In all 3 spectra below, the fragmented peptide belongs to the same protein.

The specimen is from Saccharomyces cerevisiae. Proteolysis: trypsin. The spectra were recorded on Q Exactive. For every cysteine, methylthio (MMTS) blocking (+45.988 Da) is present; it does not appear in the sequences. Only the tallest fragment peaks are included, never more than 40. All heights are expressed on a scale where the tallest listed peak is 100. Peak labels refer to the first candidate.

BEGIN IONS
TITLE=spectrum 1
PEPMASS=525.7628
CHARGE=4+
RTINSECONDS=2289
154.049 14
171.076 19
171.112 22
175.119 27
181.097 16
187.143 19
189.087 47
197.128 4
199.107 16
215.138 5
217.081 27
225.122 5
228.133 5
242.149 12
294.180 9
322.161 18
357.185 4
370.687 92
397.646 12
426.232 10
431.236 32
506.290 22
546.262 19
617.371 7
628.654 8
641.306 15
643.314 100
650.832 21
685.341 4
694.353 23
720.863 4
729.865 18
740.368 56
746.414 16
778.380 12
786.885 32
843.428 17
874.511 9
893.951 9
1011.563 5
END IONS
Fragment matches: 175.119 -> y(1)+, 617.371 -> y(5)+, 746.414 -> y(6)+, 874.511 -> y(7)+, 1011.563 -> y(8)+, 506.290 -> y(8)++, 650.832 -> y(11)++, 694.353 -> y(12)++, 729.865 -> y(13)++, 786.885 -> y(14)++, 843.428 -> y(15)++, 893.951 -> y(16)++, 628.654 -> y(17)+++, 217.081 -> b(2)+, 685.341 -> y(12)-H2O++, 720.863 -> y(13)-H2O++, 778.380 -> y(14)-NH3++, 189.087 -> a(2)+, 426.232 -> internal PTLN
ID: SEPTLNASSSDHKENSLKR (prob. 0.99)

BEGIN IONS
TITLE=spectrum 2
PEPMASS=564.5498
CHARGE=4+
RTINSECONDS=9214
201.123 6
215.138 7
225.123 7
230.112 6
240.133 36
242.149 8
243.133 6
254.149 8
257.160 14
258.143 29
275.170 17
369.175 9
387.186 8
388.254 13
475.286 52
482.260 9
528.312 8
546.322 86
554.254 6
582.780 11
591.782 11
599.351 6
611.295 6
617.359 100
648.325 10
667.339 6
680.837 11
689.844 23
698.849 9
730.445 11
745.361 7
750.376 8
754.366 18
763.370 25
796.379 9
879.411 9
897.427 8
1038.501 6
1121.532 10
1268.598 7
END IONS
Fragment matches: 275.170 -> y(2)+, 388.254 -> y(3)+, 475.286 -> y(4)+, 546.322 -> y(5)+, 617.359 -> y(6)+, 730.445 -> y(7)+, 258.143 -> b(2)+, 387.186 -> b(3)+, 591.782 -> b(10)++, 648.325 -> b(11)++, 698.849 -> b(12)++, 763.370 -> b(13)++, 257.160 -> y(2)-H2O+, 528.312 -> y(5)-H2O+, 599.351 -> y(6)-H2O+, 240.133 -> b(2)-H2O+, 369.175 -> b(3)-H2O+, 482.260 -> b(4)-H2O+, 611.295 -> b(5)-H2O+, 582.780 -> b(10)-H2O++, 689.844 -> b(12)-H2O++, 754.366 -> b(13)-H2O++, 201.123 -> internal SI, 215.138 -> internal LT, 225.123 -> internal EL-H2O, 230.112 -> internal AAS, 242.149 -> internal LQ, 243.133 -> internal EL
ID: EKELESSIHELTEIAASLQK (prob. 0.99)

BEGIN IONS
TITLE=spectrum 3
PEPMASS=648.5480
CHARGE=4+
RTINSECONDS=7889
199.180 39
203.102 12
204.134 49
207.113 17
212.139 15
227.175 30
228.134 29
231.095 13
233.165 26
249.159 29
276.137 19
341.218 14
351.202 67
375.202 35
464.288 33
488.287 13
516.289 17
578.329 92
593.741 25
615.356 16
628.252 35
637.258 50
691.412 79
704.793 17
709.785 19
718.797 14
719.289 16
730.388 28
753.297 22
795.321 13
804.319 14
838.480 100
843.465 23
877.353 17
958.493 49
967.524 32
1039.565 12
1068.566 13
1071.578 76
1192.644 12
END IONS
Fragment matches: 204.134 -> y(2)+, 351.202 -> y(3)+, 464.288 -> y(4)+, 578.329 -> y(5)+, 691.412 -> y(6)+, 838.480 -> y(7)+, 967.524 -> y(8)+, 1068.566 -> y(9)+, 276.137 -> b(2)+, 593.741 -> b(10)++, 637.258 -> b(11)++, 877.353 -> b(15)++, 212.139 -> b(2)-CH4SO+, 628.252 -> b(11)-H2O++, 709.785 -> b(12)-H2O++, 753.297 -> b(13)-H2O++, 804.319 -> b(14)-NH3++, 228.134 -> internal IN, 341.218 -> internal INL, 375.202 -> internal FIN, 488.287 -> internal FINL
ID: M(+15.99)KQEQSHEGDSYSTEFINLFGK (prob. 0.99)

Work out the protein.
Transcriptional activator of sulfur metabolism MET4 (MET4, P32389).

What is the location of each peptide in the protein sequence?
MKQEQSHEGDSYSTEFINLFGK (1-22), SEPTLNASSSDHKENSLKR (528-546), EKELESSIHELTEIAASLQK (611-630).

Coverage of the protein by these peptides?
The protein has 672 residues and they cover 61 of them (9%).